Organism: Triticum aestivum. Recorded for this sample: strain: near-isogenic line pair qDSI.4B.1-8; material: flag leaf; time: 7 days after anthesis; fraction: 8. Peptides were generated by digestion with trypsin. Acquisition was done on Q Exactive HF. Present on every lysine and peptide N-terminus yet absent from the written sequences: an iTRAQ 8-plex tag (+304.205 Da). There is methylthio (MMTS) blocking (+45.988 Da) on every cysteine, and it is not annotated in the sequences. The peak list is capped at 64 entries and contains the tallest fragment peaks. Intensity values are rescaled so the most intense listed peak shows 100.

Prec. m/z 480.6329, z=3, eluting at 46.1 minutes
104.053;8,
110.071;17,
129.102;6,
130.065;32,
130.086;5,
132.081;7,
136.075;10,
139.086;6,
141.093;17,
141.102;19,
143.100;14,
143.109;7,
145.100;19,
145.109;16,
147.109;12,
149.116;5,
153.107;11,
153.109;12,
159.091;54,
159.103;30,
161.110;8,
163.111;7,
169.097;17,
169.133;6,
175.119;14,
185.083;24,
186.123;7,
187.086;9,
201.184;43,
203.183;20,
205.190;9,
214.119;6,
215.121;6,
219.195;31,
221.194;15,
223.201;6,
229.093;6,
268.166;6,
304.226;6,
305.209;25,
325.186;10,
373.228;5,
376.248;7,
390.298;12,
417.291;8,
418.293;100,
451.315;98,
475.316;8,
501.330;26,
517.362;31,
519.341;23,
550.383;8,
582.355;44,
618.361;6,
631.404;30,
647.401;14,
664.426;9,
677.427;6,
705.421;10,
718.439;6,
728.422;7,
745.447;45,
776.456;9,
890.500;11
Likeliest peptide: LVNNLMK
Estimated probability: 95%
Mods: only the fixed ones
Formula: C50[13C]14H114N16[15N]2O16S
Calculated mass: 1438.8791 Da
Mass error: -1.6 ppm
Bonds covered: 6 of 6
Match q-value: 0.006
Observed mass: 1438.877 Da
Stretches of unproven order: none
Peak annotations: 104.053 = imm M; 305.209 = intact tag; 390.298 = a1; 418.293 = b1; 451.315 = y1; 517.362 = b2; 582.355 = y2; 631.404 = b3; 677.427 = y3-H2O; 728.422 = b4-NH3; 745.447 = b4
Probable co-eluting peptide: LTWANVK/3 at m/z 480.63, with 519.341 = b2; 550.383 = y2; 664.426 = y3; 705.421 = b3; 776.456 = b4; 890.500 = b5